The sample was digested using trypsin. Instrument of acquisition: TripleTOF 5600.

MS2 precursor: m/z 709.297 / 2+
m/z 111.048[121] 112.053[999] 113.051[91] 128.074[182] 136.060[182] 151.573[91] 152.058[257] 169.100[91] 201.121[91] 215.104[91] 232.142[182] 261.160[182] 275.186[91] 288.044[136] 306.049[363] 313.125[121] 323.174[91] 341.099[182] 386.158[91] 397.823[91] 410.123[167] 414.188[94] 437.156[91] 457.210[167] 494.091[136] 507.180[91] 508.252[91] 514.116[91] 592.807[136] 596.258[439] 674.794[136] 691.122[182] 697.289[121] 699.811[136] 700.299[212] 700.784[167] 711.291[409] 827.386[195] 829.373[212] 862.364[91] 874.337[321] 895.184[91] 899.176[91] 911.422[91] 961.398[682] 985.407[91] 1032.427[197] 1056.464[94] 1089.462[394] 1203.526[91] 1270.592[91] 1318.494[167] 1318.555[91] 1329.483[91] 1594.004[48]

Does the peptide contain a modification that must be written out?
Negative.

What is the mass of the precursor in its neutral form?
1416.579 Da, the result of (m/z minus 1.00728) times 2.

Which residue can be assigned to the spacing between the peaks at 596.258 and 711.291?
With a residue mass of 115.027, aspartate (D) matches the gap of 115.033.

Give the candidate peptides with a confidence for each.
1. VDNGASYDYGDNK | 99%

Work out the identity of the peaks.
215.104 b2, 261.160 y2, 457.210 b5, 596.258 y5, 700.299 precursor-H2O++, 700.784 precursor-NH3++, 711.291 y6, 961.398 y8, 985.407 b9, 1032.427 y9, 1089.462 y10, 1318.494 y12